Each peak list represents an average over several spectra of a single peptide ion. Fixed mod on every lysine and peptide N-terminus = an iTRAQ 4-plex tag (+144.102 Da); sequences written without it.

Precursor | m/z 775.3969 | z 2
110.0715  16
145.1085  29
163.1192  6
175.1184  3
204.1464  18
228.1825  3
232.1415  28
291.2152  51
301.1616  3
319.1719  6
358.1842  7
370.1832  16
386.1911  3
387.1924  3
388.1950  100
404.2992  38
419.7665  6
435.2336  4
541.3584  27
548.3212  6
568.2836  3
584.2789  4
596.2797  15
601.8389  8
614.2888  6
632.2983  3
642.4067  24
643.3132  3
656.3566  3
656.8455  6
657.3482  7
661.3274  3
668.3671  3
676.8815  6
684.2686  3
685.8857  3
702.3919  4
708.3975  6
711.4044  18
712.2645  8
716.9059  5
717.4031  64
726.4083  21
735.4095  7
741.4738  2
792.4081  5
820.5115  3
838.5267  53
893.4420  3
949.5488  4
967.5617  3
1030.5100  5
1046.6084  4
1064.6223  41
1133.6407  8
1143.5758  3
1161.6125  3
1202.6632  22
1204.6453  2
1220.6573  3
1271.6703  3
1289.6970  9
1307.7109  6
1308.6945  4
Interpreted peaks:
291.2152  y1 +K
404.2992  y2 +L
541.3584  y3 +H
642.4067  y4 +T
741.4738  y5 +V
838.5267  y6 +P
419.7665  y6++
967.5617  y7 +E
1064.6223  y8 +P
232.1415  b1 +S
319.1719  b2 +S
712.2645  b5 +S(ph)PE
820.5115  y6-H2O
1046.6084  y8-H2O
1133.6407  y9-H3PO4
301.1616  b2-H2O
388.1950  b3-H3PO4
614.2888  b5-H3PO4
1161.6125  b10-H3PO4
204.1464  a1
684.2686  a5
726.4083  parent-H3PO4++
435.2336  int PVTH
548.3212  int PVTHL
661.3274  int PEPVTH
110.0715  H immonium
145.1085  cleaved tag
Sequence: SSS(ph)PEPVTHLK - 99%
Modifications: phosphorylation on S3 | Formula: C59[13C]6H109N16[15N]2O23P | Share of listed intensity explained: 65% | Cleavages seen: 10 of 10 | From protein: Rho GTPase-activating protein 1 (Arhgap1, Q5FWK3) | Protein positions: 49-59 | Protein's organism: Mus musculus

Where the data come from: Sampled organism(s): Mus musculus. Acquired with HCD fragmentation.